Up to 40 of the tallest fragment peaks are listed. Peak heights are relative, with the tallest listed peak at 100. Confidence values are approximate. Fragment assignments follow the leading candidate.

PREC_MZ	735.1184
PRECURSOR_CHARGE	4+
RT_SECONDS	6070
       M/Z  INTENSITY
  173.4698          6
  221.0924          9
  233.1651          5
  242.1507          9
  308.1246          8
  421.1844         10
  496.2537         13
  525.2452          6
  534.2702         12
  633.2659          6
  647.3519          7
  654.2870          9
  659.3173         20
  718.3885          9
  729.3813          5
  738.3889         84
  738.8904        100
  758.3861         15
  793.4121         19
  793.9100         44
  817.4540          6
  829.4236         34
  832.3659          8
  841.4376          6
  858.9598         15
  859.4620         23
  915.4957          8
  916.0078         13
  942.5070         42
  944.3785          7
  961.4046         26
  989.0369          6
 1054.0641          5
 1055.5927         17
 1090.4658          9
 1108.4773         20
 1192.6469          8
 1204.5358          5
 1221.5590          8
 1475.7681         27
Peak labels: y4 = 496.2537; y5 +Y = 659.3173; y6 +V = 758.3861; y7 +A = 829.4236; y8 +I = 942.5070; y9 +I = 1055.5927; y10 +H = 1192.6469; y13 +PGE = 1475.7681; y13²⁺ = 738.3889; y15²⁺ +LQ = 858.9598; y16²⁺ +I = 915.4957; y17²⁺ +F = 989.0369; b2 +YG = 221.0924; b3 +S = 308.1246; b7 = 633.2659; b9 +AQ = 832.3659; b10 +E = 961.4046; b11 +F = 1108.4773; b12 +I = 1221.5590; y13-H2O²⁺ = 729.3813; y14-H2O²⁺ = 793.4121; y14-NH3²⁺ = 793.9100; b10-NH3 = 944.3785; b11-H2O = 1090.4658; b12-NH3 = 1204.5358; internal-LQ = 242.1507; internal-PGEH = 421.1844; internal-PGGNAQ = 525.2452; internal-PGEHI = 534.2702; internal-PGEHII = 647.3519; y13²⁺ iso1 = 738.8904; y15²⁺ iso1 = 859.4620
Peptide: YGSPGGNAQEFILQPGEHIIAVYGTYR, 0.50 / YGSPGGNAQEFILQPGEHILAVYGTYR, 0.50
These differ only by I and L, which have the same mass.

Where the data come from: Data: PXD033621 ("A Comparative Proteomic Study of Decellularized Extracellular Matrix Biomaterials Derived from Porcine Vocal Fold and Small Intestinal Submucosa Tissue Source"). Sample species: Sus scrofa. Digestion of the proteins employed trypsin. Instrument used: Orbitrap Fusion.